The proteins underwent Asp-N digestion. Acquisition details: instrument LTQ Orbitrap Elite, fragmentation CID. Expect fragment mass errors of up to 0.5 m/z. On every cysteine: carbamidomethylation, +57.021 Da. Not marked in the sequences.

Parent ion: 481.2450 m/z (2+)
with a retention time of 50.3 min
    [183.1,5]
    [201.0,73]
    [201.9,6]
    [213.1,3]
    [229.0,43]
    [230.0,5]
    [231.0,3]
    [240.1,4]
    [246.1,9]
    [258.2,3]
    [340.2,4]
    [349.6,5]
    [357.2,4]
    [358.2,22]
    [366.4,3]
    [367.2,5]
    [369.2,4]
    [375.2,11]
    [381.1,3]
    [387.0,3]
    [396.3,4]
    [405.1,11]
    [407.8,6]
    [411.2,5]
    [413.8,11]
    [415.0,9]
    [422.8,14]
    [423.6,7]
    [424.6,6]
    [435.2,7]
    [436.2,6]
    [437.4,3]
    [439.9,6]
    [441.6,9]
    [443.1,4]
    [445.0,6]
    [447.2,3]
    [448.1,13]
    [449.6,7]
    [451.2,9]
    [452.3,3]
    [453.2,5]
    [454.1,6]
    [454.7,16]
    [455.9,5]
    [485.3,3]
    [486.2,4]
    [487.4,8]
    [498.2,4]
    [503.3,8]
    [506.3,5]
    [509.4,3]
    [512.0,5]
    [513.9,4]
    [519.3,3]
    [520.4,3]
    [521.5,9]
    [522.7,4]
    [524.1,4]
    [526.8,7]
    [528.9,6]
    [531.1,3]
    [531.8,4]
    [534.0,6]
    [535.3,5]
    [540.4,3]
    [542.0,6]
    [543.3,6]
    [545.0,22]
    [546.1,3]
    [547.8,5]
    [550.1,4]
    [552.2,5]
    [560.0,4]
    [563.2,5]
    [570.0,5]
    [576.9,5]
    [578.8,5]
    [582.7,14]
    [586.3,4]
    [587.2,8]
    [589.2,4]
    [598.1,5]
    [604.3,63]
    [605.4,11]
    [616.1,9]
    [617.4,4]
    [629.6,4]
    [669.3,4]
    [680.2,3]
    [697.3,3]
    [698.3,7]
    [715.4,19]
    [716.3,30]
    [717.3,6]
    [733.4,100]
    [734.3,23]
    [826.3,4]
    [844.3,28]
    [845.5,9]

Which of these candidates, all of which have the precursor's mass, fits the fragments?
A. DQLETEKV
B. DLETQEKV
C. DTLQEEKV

B
A count of matched b and y ions gives 10 for A, 13 for B and 7 for C.

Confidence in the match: near certain
Assigned peaks: a2 201.0, b2 229.0, y2 246.1, b3-18 340.2, y3-18 357.2, b3 358.2, y3 375.2, b7^2+ 422.8, y4-18 485.3, y4-17 486.2, y4 503.3, y5-18 586.3, b5 587.2, y5 604.3, y5 isotope 605.4, b6-18 698.3, y6-18 715.4, b6 716.3, b6 isotope 717.3, y6 733.4, y6 isotope 734.3, b7 844.3, b7 isotope 845.5